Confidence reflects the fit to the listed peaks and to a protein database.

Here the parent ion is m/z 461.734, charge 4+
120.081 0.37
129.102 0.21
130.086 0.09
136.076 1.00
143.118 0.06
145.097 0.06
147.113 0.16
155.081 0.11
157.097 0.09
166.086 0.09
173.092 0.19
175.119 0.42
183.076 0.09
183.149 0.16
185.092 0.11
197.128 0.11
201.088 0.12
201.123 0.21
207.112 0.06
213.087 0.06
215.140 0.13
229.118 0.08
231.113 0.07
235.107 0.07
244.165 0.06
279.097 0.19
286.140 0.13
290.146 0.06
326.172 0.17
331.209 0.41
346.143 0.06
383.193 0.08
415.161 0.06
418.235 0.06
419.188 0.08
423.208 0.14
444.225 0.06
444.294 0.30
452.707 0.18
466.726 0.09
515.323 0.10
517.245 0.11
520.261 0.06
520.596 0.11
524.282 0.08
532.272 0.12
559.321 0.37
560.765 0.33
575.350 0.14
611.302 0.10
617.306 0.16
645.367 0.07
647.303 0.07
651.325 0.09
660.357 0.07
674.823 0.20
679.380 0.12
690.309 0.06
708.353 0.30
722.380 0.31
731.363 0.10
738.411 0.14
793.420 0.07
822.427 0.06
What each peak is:
* 175.119 = y1+ +R
* 651.325 = y5+
* 326.172 = y5++
* 708.353 = y6+ +G
* 423.208 = y7++ +H
* 466.726 = y8++ +S
* 517.245 = y9++ +T
* 560.765 = y10++ +S
* 617.306 = y11++ +L
* 674.823 = y12++ +D
* 731.363 = y13++ +L
* 520.261 = y14+++ +P
* 286.140 = b3+ +IGD
* 383.193 = b4+ +P
* 611.302 = b6+ +LD
* 143.118 = a2+
* 520.596 = y14+++ isotope
Likeliest peptide: IGDPLDLSTSHGPQNHR, firm
PTMs: none | Calculated monoisotopic mass: 1842.8973 Da | Cleavages seen: 11 of 16 | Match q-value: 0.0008 | Cleavage: one end was not made by the enzyme | Residues whose order the peaks leave open: I1-D3, P13-H16

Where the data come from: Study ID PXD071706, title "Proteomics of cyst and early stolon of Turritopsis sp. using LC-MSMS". Recorded for this sample: organism: Turritopsis sp; material: cyst; treatment: mechanical injury. For digestion, trypsin was used. Acquisition details: instrument LTQ Orbitrap, fragmentation HCD.